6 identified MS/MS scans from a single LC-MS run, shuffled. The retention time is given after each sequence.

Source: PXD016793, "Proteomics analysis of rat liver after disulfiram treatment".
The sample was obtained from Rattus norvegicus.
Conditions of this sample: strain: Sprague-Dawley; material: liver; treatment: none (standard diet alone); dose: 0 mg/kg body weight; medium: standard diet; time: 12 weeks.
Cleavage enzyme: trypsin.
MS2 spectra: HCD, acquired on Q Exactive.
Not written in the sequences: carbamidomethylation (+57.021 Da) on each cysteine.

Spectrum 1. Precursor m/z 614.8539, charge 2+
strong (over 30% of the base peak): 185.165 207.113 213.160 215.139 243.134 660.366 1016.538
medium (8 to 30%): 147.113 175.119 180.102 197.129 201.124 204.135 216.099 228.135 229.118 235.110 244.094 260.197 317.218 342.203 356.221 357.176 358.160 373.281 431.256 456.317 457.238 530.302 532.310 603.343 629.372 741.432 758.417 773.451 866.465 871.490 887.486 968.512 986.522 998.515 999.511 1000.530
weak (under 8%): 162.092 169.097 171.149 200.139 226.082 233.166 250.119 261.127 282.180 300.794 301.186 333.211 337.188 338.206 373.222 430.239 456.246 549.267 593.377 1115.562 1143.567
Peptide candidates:
* VIENLGATNLGK | 90%
Annotation: a2 at 185.17, y7 at 660.37, b2 at 213.16, y10 at 1016.54, y9 at 887.49, y1 at 147.11, y8 at 773.45, y5 at 532.31, int TN at 216.10, y2 at 204.14, int EN at 244.09, int IEN at 357.18, b3 at 342.20, int NL at 228.14, y6 at 603.34, y10-NH3 at 999.51, y10-H2O at 998.52, y3 at 317.22, y4 at 431.26, int EN-H2O at 226.08, b4 at 456.25, int NL-CO at 200.14
Probably mixed in: LEDLEVVQQR [z=2] - y1 at 175.12, b2 at 243.13, b3 at 358.16, y4 at 530.30, y5 at 629.37, y6 at 758.42, y8 at 986.52, y9 at 1115.56
tR = 73.5 min

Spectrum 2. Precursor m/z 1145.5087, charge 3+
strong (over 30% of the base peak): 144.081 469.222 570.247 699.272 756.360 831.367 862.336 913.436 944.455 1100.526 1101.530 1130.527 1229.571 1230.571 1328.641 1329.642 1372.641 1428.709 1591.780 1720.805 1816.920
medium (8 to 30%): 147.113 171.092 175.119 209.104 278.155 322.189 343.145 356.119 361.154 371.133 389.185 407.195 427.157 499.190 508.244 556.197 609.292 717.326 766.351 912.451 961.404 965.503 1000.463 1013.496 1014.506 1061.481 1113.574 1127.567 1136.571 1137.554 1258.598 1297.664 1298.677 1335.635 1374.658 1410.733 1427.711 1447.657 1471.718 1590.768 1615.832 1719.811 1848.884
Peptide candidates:
* AHIM(ox)PAEFSSCSLNSDEAVNQWLNFYEMK | 99%
Annotation: y6 at 831.37, y10 at 1372.64, b8 at 913.44, y7 at 944.46, b4 at 469.22, y8 at 1130.53, y5 at 717.33, int CSL at 361.15, b7 at 766.35, int CSL-H2O at 343.15, b3 at 322.19, y3 at 407.20, b13 at 1447.66, b9 at 1000.46, y11 at 1471.72, b2 at 209.10, y2 at 278.16, y3-H2O at 389.19, y1 at 147.11, y9 at 1258.60
tR = 134.7 min

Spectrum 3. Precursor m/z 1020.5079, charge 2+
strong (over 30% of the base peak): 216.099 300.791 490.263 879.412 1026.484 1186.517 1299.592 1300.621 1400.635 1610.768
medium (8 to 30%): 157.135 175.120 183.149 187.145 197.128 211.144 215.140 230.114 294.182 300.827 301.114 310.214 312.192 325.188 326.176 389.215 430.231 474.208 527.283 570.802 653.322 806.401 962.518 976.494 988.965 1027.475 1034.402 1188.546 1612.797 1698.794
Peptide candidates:
* ITQSPLTICFPEYTGANK | 99%
Annotation: y10 at 1186.52, y8 at 879.41, y14 at 1610.77, y12 at 1400.64, y11 at 1299.59, y9 at 1026.48, int QS at 216.10, y5 at 490.26, y6 at 653.32, b3-H2O at 325.19, int PLT-H2O at 294.18, b2-H2O at 197.13, y4 at 389.22, int PLT at 312.19, int PL-CO at 183.15, a2 at 187.15, int PL at 211.14, b4 at 430.23, b5 at 527.28, b2 at 215.14, int TQ at 230.11, b3-NH3 at 326.18
tR = 121.4 min

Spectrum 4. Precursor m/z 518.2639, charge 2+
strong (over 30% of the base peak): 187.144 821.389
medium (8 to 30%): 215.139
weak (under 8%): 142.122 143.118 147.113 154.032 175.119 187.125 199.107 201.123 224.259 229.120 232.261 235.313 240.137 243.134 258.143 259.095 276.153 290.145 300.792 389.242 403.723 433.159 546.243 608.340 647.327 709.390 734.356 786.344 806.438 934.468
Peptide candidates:
* TLSSEELEK | 99%
Annotation: a2 at 187.14, y7 at 821.39, b2 at 215.14, y1 at 147.11, y6 at 734.36, int SSEE at 433.16, y2-H2O at 258.14, y3 at 389.24, y2 at 276.15, int LS at 201.12, y5 at 647.33, y8 at 934.47, int EL at 243.13
tR = 45.3 min

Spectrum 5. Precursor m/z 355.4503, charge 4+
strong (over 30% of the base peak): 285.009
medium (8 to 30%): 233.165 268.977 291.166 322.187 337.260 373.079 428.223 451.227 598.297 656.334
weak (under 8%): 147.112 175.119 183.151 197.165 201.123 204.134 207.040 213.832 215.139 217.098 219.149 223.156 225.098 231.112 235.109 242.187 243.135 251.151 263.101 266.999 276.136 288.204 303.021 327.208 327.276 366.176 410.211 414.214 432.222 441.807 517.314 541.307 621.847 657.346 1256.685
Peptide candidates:
* LKQFVFDLHSGK | 99%
Annotation: y3 at 291.17, y4 at 428.22, y6 at 656.33, y5 at 541.31, b2 at 242.19, b4 at 517.31, y1 at 147.11, y4-H2O at 410.21, y2 at 204.13
tR = 80.2 min

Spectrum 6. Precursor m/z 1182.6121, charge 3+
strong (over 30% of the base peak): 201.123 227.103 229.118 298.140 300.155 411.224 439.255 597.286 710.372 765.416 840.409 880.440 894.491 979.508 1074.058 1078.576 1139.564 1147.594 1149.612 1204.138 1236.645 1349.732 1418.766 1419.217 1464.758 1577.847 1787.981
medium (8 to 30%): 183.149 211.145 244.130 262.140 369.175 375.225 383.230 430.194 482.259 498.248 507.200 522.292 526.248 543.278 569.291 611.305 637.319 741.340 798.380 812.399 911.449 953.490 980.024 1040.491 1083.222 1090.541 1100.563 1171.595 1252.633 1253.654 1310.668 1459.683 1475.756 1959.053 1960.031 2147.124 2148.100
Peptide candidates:
* VEAPEALSENVLFGMGNPLLDISAVVDKDFLDK | 99%
Annotation: int EAP at 298.14, b2 at 229.12, y11 at 1236.65, y13 at 1464.76, y16 at 1787.98, y8 at 979.51, y12 at 1349.73, int PE at 227.10, y22²⁺ at 1204.14, int PEAL at 411.22, y21²⁺ at 1147.59, y6 at 765.42, y20²⁺ at 1074.06, b7 at 710.37, y14 at 1577.85, b3 at 300.16, a2 at 201.12, int PLLD at 439.26, y10 at 1149.61, y16²⁺ at 894.49, y9 at 1078.58, y7 at 880.44, b11 at 1139.56, b6 at 597.29, y4 at 522.29, y5 at 637.32, y2 at 262.14, y20 at 2147.12, y18 at 1959.05, b5 at 526.25, int APEA at 369.18, y18²⁺ at 980.02, b10 at 1040.49, b12 at 1252.63, y3 at 375.23, y23²⁺ at 1253.65, a6 at 569.29, int SENV at 430.19, int PL-CO at 183.15, int PL at 211.15, y2-H2O at 244.13
tR = 136.6 min